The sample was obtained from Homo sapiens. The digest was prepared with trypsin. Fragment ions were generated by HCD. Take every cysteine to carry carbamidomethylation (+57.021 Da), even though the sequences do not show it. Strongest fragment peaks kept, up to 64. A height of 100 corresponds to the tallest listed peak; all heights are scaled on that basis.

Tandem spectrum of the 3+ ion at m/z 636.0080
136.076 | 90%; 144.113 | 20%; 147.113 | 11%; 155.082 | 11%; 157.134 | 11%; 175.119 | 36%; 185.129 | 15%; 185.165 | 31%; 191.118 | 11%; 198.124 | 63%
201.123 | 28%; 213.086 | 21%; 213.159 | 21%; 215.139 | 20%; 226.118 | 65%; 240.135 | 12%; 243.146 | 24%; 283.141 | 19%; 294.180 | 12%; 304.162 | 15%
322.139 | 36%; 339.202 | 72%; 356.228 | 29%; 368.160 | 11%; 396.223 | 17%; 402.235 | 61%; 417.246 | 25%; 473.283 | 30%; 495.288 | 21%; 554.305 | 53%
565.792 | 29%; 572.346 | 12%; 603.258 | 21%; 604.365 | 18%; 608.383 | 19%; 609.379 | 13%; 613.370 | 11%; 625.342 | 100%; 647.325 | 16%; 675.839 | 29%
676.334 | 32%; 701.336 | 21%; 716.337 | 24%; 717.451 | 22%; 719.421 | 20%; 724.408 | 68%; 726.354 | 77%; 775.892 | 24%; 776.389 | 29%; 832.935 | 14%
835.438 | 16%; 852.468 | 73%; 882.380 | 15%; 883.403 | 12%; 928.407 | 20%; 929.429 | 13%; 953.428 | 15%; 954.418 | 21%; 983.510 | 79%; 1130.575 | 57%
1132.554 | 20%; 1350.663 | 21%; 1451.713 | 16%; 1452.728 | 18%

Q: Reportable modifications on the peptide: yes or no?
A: Yes; carbamylation on the N-terminus.

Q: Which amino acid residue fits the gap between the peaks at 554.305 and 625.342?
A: The gap comes to 71.037. The residue that fits is alanine (A), residue mass 71.037.

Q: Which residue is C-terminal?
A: R, that is, arginine.

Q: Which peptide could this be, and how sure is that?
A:
1. (+43.01)-KALVTGYFMQVAHLER (confidence 99%)

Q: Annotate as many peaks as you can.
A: 625.342: y5, 136.076: imm(Y), 983.510: y8, 726.354: y12++, 852.468: y7, 339.202: b3-NH3, 724.408: y6, 226.118: b2-NH3, 1130.575: y9, 554.305: y4, 175.119: y1, 322.139: int. TGY, 185.165: int. LV-CO, 675.839: y11++, 565.792: y9++, 776.389: y13++ isotope, 356.228: b3, 201.123: int. VT, 417.246: y3, 775.892: y13++, 243.146: b2, 213.159: int. LV, 1350.663: y11, 144.113: a1, 1452.728: y12 isotope, 835.438: y7-NH3, 1451.713: y12, 647.325: y10++, 304.162: y2, 185.129: int. AL, 613.370: b6, 157.134: int. AL-CO, 368.160: int. GYF

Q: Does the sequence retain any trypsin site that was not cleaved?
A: It contains 1, located after K1.

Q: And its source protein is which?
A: ATP-dependent RNA helicase DHX15 (DHX15, O43143), residues 691 to 706.